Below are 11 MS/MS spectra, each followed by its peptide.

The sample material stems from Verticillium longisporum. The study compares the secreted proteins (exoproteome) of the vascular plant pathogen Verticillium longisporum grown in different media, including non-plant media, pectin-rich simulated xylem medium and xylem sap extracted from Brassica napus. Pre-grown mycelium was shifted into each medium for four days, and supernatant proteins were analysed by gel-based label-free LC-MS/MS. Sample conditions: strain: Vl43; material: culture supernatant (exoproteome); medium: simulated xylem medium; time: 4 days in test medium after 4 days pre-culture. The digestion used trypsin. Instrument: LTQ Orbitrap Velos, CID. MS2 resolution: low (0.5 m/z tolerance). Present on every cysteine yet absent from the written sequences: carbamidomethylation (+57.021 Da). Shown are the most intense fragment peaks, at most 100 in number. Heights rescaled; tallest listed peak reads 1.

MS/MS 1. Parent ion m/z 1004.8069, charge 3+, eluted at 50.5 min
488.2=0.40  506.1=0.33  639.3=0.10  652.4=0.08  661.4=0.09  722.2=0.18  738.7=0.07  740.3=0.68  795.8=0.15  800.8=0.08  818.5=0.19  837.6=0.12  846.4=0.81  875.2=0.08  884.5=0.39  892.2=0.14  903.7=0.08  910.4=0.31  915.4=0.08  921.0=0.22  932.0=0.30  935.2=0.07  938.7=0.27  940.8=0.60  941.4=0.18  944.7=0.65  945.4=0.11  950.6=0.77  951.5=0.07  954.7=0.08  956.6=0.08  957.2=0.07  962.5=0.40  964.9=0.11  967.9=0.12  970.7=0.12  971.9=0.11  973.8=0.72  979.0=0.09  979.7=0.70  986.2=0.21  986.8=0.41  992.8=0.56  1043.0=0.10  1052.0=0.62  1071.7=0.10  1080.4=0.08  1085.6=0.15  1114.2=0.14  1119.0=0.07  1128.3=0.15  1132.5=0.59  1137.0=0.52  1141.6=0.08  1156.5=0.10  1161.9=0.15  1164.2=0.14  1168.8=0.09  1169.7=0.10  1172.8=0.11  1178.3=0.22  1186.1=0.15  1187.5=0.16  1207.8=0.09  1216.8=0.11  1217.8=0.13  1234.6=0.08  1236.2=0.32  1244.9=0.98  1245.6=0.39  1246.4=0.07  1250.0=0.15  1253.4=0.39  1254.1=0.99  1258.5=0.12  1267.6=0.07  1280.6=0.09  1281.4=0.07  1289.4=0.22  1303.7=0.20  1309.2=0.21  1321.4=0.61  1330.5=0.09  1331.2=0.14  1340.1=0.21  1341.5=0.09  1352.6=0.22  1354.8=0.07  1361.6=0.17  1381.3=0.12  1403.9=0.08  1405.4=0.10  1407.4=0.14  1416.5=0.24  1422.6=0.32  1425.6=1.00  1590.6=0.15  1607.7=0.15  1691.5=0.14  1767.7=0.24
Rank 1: FSVTAPSGANTVLCANTPSNLGLTCTSGASG, probability 0.90
Modified residues: only the fixed ones
Monoisotopic mass: 3011.3965 Da
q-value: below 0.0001
Explained peaks: 639.3: y7; 740.3: y8; 910.4: y10; 1321.4: y14; 1422.6: y15; 1607.7: y17; 1767.7: y18; 506.1: b5; 818.5: b9; 1132.5: b12; 1245.6: b13; 738.7: b15 2+; 795.8: b16 2+; 846.4: b17 2+; 938.7: b19 2+; 1052.0: b21 2+; 1080.4: b22 2+; 1137.0: b23 2+; 1187.5: b24 2+; 1267.6: b25 2+; 1361.6: b27 2+; 1425.6: b29 2+; 722.2: y8-H2O; 875.2: y18-H2O 2+; 488.2: b5-H2O; 915.4: b10-NH3; 1043.0: b21-H2O 2+; 1309.2: b26-H2O 2+; 1352.6: b27-H2O 2+; 1381.3: b28-H2O 2+

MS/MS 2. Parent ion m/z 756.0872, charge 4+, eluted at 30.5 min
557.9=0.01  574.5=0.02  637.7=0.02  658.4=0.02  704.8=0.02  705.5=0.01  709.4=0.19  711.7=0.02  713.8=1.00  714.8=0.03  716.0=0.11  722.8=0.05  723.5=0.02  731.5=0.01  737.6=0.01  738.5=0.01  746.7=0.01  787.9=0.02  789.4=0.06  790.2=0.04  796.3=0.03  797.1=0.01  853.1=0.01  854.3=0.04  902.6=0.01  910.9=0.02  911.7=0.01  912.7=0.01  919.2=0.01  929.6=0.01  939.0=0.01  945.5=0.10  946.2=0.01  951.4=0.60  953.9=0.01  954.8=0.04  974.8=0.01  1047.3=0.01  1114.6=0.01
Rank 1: VAPSCHGGYGGASNEFPADGTSPQMVYHK, probability 0.90
Modified residues: only the fixed ones
Monoisotopic mass: 3020.3181 Da
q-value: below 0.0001
Explained peaks: 716.0: y13 2+; 789.4: y14 2+; 854.3: y15 2+; 910.9: y16 2+; 954.8: y17 2+; 951.4: y27 3+; 709.4: b7; 722.8: b15 2+; 796.3: b16 2+; 713.8: b15-H2O 2+; 945.5: y17-H2O 2+ or y27-H2O 3+

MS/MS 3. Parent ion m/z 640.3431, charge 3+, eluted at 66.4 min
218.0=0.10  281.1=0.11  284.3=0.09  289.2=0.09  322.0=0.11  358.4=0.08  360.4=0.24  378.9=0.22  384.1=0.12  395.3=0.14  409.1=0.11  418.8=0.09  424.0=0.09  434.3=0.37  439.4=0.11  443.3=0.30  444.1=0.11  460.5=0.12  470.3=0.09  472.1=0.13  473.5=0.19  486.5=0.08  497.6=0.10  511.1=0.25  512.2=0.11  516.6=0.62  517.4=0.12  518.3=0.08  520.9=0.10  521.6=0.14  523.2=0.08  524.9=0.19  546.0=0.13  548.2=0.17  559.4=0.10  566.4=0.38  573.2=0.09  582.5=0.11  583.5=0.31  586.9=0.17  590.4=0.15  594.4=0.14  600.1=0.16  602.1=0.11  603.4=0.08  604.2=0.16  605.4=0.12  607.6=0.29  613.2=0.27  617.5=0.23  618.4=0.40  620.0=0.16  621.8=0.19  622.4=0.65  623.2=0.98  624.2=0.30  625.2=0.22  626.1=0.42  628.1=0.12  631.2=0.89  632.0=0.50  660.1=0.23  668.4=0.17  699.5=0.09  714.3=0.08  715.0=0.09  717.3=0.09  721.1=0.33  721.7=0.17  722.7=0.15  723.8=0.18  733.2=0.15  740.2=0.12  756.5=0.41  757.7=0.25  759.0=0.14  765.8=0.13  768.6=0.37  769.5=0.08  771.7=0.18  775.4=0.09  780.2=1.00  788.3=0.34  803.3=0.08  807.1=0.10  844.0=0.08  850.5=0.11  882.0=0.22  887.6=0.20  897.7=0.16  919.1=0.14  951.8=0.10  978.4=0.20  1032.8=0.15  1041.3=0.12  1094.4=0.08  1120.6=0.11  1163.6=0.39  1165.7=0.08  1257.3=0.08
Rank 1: GVNLGSLFVFEPWIANR, probability 0.99
Modified residues: none
Monoisotopic mass: 1918.0101 Da
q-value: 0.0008
Explained peaks: 289.2: y2; 473.5: y4; 756.5: y6; 378.9: y6 2+; 516.6: y8 2+; 566.4: y9 2+; 740.2: y12 2+; 768.6: y13 2+; 882.0: y15 2+; 788.3: b8; 887.6: b9; 1163.6: b11; 582.5: b11 2+; 631.2: b12 2+; 723.8: b13 2+; 780.2: b14 2+

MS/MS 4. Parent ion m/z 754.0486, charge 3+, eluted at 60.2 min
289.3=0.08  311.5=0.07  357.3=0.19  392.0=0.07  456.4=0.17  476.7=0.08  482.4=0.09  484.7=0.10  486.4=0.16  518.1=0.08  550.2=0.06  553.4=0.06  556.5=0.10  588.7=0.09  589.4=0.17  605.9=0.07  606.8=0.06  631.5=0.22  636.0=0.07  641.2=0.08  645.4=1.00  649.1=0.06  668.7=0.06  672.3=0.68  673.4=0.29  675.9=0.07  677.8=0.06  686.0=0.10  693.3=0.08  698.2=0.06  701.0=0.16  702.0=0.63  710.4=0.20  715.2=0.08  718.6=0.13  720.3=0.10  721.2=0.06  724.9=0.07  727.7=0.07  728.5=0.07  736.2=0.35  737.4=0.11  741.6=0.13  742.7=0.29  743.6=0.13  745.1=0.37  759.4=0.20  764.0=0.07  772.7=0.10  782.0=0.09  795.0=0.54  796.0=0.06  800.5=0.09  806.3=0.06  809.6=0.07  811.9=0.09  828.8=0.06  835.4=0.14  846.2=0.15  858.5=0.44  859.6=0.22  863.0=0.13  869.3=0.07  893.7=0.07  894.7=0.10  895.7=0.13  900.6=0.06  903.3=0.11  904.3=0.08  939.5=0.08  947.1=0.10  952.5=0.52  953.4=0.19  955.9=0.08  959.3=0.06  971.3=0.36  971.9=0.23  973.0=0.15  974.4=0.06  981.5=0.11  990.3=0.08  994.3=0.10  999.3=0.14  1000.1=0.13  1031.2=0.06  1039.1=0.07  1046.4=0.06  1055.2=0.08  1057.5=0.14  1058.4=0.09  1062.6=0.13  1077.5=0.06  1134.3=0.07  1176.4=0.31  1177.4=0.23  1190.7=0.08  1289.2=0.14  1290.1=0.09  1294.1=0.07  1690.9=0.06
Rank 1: AGEVVTDNGM[+15.9949]WIIDAPFAPLK, probability 0.90
Modified residues: oxidation on M10
Monoisotopic mass: 2259.1246 Da
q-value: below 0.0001
Explained peaks: 858.5: y8; 971.3: y9; 486.4: y9 2+; 636.0: y11 2+; 903.3: y16 2+; 456.4: b5; 990.3: b10; 1176.4: b11; 588.7: b11 2+; 645.4: b12 2+; 702.0: b13 2+; 759.4: b14 2+; 357.3: y3 or b4; 672.3: y6 or b7; 795.0: y14 2+ or b15 2+; 952.5: y17 2+ or b18 2+; 1057.5: b20 2+ or y19-H2O 2+; 859.6: y8 13C; 1177.4: b11 13C

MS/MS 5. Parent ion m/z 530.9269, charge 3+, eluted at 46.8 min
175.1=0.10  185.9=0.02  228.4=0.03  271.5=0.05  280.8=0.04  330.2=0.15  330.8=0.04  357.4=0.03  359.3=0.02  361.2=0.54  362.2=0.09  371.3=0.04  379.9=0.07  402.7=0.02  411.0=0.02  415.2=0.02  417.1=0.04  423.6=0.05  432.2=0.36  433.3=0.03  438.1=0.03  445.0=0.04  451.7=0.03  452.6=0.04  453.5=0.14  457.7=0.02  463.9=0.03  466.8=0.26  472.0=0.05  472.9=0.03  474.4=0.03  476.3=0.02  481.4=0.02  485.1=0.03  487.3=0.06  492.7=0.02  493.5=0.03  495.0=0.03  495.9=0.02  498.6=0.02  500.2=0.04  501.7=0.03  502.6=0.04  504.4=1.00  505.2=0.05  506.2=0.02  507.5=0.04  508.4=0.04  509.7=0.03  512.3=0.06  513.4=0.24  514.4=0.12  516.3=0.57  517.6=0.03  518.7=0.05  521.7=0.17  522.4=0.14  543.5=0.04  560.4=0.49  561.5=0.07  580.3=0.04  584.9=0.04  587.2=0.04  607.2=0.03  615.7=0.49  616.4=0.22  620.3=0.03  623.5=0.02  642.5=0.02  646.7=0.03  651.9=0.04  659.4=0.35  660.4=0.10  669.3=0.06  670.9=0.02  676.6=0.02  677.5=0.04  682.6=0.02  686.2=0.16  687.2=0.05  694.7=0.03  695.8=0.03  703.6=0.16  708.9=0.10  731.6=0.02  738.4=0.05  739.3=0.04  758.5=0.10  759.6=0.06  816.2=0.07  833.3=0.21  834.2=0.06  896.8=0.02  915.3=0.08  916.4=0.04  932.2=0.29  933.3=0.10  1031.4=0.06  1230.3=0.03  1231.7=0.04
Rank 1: NANGDDVFVVQAWR, probability 0.99
Modified residues: none
Monoisotopic mass: 1589.7587 Da
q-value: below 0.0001
Explained peaks: 175.1: y1; 361.2: y2; 432.2: y3; 659.4: y5; 330.2: y5 2+; 758.5: y6; 453.5: y7 2+; 703.6: y12 2+; 185.9: b2; 587.2: b6; 686.2: b7; 833.3: b8; 932.2: b9; 466.8: b9 2+; 1031.4: b10; 516.3: b10 2+; 615.7: b12 2+; 708.9: b13 2+; 560.4: y4 or y9 2+; 362.2: y2 13C; 433.3: y3 13C; 660.4: y5 13C; 687.2: b7 13C; 759.6: y6 13C; 834.2: b8 13C; 933.3: b9 13C

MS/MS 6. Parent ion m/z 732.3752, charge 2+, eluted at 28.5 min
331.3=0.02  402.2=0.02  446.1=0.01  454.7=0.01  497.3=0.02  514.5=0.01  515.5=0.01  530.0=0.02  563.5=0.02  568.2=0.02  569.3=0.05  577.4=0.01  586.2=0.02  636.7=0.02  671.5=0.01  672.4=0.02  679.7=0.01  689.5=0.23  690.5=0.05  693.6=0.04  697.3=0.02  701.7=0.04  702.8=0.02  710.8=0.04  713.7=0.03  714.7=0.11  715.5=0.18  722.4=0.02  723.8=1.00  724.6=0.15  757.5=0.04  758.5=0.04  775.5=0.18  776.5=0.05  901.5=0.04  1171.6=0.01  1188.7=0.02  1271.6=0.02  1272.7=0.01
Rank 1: QFMRPDQATLTR, probability 0.90
Modified residues: none
Monoisotopic mass: 1462.7351 Da
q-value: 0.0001
Explained peaks: 689.5: y6; 901.5: y8; 775.5: b6; 671.5: y6-H2O; 672.4: y6-NH3; 757.5: b6-H2O; 758.5: b6-NH3; 723.8: p-H2O 2+; 690.5: y6 13C; 776.5: b6 13C

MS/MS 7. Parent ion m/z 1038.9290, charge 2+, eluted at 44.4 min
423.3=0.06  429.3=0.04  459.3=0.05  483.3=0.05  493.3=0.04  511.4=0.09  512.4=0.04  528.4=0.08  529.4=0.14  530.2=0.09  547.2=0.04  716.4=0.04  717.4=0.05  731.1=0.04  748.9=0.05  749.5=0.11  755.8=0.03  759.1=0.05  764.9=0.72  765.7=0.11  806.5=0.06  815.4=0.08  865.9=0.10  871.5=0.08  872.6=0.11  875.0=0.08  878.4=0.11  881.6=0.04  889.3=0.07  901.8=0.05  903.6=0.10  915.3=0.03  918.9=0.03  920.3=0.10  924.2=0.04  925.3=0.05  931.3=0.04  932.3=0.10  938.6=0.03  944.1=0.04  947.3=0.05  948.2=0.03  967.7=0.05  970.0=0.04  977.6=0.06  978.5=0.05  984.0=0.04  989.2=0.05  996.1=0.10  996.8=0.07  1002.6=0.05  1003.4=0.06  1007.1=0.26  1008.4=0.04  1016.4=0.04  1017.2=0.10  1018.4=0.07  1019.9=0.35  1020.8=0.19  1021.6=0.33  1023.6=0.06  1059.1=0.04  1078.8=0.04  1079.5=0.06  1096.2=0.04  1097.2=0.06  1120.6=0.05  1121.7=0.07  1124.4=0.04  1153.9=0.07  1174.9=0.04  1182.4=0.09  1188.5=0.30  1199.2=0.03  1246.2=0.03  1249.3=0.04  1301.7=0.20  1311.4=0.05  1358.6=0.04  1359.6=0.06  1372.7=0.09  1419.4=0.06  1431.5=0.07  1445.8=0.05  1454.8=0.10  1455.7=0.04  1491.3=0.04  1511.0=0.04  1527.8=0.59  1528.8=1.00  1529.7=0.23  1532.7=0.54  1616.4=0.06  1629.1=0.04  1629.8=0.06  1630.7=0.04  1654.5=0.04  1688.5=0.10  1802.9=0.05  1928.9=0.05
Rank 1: CNNGVCAIM[+15.9949]YEYYFEK, probability 0.99
Modified residues: oxidation on M9
Monoisotopic mass: 2075.8427 Da
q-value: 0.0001
Explained peaks: 423.3: y3; 749.5: y5; 878.4: y6; 1188.5: y8; 1301.7: y9; 1372.7: y10; 1532.7: y11; 1802.9: y14; 889.3: b8; 528.4: b5-NH3; 1182.4: b10-NH3; 1311.4: b11-NH3; 1008.4: a9

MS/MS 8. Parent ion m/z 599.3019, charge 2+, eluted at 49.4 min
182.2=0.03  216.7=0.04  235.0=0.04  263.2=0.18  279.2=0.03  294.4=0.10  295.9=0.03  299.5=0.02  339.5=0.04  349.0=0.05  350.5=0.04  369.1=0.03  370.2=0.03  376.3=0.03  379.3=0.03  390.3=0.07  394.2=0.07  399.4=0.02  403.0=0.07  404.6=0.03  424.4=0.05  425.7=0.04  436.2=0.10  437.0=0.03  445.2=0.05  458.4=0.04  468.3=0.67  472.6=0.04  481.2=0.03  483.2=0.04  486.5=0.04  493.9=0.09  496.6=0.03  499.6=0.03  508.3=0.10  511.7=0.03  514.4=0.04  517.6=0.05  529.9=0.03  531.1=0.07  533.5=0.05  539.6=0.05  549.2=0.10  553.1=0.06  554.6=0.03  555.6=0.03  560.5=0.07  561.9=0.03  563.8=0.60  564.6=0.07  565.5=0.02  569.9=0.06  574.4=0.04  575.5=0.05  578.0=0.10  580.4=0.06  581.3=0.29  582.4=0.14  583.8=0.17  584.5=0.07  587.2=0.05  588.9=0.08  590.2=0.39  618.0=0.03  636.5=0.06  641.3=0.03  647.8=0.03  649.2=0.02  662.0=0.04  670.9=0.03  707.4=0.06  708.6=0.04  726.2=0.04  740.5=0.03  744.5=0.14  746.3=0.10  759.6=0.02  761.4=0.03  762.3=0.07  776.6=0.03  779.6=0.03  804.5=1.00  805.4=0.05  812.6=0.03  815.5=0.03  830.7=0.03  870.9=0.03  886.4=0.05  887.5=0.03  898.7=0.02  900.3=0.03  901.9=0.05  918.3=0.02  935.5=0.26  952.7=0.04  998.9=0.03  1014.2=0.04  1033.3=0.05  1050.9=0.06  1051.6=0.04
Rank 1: FDMPASIAAFK, probability 0.99
Modified residues: none
Monoisotopic mass: 1196.5900 Da
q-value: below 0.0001
Explained peaks: 294.4: y2; 436.2: y4; 549.2: y5; 636.5: y6; 707.4: y7; 804.5: y8; 935.5: y9; 468.3: y9 2+; 263.2: b2; 394.2: b3; 649.2: b6; 762.3: b7; 1051.6: b10; 376.3: b3-H2O; 744.5: b7-H2O; 815.5: b8-H2O; 590.2: p-H2O 2+; 437.0: y4 13C

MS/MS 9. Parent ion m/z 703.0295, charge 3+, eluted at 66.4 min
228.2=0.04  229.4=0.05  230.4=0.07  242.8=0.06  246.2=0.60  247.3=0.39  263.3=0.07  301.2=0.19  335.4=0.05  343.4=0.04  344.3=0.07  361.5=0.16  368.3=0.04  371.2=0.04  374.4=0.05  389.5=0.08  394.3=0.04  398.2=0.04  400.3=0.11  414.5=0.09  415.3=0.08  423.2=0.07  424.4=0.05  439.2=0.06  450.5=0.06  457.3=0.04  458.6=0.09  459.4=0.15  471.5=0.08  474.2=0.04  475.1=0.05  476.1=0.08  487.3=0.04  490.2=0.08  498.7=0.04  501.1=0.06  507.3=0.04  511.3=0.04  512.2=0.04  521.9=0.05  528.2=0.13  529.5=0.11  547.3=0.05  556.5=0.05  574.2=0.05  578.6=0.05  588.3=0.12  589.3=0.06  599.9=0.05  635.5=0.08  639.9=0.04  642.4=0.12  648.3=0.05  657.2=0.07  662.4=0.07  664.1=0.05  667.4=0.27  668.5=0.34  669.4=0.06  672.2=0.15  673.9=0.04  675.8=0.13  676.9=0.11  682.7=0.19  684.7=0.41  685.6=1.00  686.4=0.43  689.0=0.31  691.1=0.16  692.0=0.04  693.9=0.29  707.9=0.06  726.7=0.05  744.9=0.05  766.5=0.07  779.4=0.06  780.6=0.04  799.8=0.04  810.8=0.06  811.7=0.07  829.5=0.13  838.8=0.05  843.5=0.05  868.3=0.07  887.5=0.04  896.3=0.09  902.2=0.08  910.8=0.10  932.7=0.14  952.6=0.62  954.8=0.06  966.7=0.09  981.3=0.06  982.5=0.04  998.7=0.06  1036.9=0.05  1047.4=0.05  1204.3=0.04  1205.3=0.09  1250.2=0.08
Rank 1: SGAAYMEELIGQLQEIGIGK, probability 0.90
Modified residues: none
Monoisotopic mass: 2106.0667 Da
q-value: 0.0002
Explained peaks: 374.4: y4; 487.3: y5; 521.9: y10 2+; 829.5: y15 2+; 910.8: y16 2+; 682.7: b13 2+; 896.3: b17 2+; 952.6: b18 2+; 902.2: y16-H2O 2+

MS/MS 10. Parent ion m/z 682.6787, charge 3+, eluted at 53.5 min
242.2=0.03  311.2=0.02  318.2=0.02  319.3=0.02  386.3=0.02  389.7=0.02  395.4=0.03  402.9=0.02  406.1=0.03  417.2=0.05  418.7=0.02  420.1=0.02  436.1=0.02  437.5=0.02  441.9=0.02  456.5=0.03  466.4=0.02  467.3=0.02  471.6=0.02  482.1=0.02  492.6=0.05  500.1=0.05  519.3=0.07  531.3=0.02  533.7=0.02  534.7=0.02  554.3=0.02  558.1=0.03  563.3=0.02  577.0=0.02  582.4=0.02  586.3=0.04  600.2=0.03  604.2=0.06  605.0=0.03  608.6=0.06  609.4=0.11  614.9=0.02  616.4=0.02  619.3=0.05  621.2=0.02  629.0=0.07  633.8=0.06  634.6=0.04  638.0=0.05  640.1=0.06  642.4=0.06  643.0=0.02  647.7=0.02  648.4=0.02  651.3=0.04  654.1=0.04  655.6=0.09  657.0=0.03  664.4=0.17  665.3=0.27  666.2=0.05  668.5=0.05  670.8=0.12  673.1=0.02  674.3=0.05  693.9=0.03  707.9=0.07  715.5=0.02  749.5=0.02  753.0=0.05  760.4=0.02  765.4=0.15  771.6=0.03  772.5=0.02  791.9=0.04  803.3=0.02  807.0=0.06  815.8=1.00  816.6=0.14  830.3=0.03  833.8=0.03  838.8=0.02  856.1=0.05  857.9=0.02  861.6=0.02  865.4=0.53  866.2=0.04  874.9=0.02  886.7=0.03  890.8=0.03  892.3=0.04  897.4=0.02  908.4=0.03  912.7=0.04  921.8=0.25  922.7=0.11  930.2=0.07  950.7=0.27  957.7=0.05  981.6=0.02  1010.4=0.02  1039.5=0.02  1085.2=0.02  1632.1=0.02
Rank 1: FGLVTDFTDASQNDFLKK, probability 0.90
Modified residues: none
Monoisotopic mass: 2045.0106 Da
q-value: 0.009
Explained peaks: 765.4: y13 2+; 815.8: y14 2+; 865.4: y15 2+; 921.8: y16 2+; 318.2: b3; 417.2: b4; 950.7: b17 2+

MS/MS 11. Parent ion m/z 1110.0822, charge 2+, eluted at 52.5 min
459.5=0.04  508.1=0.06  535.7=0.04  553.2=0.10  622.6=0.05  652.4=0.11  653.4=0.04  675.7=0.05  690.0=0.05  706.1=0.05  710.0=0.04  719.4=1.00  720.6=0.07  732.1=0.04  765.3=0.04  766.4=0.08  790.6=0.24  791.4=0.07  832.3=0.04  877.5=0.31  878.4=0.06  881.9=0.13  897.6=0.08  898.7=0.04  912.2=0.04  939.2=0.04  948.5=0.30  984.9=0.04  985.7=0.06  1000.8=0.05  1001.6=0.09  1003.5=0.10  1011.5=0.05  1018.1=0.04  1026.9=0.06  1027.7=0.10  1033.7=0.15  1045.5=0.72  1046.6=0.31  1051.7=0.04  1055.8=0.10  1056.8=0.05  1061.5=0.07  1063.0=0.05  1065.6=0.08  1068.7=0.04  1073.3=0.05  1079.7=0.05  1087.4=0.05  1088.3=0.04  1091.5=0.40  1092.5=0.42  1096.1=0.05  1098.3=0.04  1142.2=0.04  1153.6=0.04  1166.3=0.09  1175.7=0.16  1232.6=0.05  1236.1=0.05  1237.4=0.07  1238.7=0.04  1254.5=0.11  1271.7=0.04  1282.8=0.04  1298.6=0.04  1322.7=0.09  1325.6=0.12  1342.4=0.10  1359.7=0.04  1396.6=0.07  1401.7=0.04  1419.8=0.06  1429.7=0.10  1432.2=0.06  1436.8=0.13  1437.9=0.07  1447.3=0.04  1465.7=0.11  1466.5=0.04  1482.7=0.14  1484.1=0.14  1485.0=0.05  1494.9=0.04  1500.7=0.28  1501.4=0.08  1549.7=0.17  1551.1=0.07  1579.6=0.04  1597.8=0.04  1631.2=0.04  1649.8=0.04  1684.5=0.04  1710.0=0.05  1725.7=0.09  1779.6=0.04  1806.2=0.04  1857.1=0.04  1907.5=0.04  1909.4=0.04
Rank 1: SVNNGVVINFNLASAPGAATFR, probability 0.99
Modified residues: none
Monoisotopic mass: 2218.1495 Da
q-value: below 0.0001
Explained peaks: 719.4: y7; 790.6: y8; 877.5: y9; 948.5: y10; 1061.5: y11; 1175.7: y12; 1322.7: y13; 1436.8: y14; 1549.7: y15; 897.6: b9; 1271.7: b12; 1429.7: b14; 1500.7: b15; 1597.8: b16; 1725.7: b18; 1419.8: y14-NH3; 553.2: b6-H2O; 652.4: b7-H2O; 765.3: b8-H2O; 766.4: b8-NH3; 1027.7: b10-NH3; 1254.5: b12-NH3; 1325.6: b13-NH3; 1482.7: b15-H2O; 720.6: y7 13C; 878.4: y9 13C; 898.7: b9 13C; 1437.9: y14 13C